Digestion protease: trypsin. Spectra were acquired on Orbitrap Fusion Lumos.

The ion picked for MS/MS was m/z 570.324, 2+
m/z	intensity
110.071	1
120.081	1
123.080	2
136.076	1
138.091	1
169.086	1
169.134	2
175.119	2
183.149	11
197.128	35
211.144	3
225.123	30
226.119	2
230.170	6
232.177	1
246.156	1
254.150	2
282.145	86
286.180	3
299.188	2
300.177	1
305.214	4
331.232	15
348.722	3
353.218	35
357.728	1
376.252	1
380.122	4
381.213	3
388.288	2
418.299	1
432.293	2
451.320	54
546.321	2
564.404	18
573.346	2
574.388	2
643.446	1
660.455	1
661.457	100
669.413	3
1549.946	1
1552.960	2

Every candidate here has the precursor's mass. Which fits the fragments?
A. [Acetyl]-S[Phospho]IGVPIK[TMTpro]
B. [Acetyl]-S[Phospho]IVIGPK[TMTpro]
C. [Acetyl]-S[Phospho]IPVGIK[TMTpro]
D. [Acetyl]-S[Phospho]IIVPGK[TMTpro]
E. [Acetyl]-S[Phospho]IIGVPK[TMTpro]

A = [Acetyl]-S[Phospho]IGVPIK[TMTpro].

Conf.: 0.99
Marked peaks: int. VP-CO = 169.134, int. PI-CO = 183.149, int. VP = 197.128, int. PI = 211.144, b2-H3PO4+ = 225.123, int. GVP = 254.150, b3-H3PO4+ = 282.145, intact tag = 305.214, b3+ = 380.122, b4-H3PO4+ = 381.213, y1+ = 451.320, y2+ = 564.404, y3-H2O+ = 643.446, y3+ = 661.457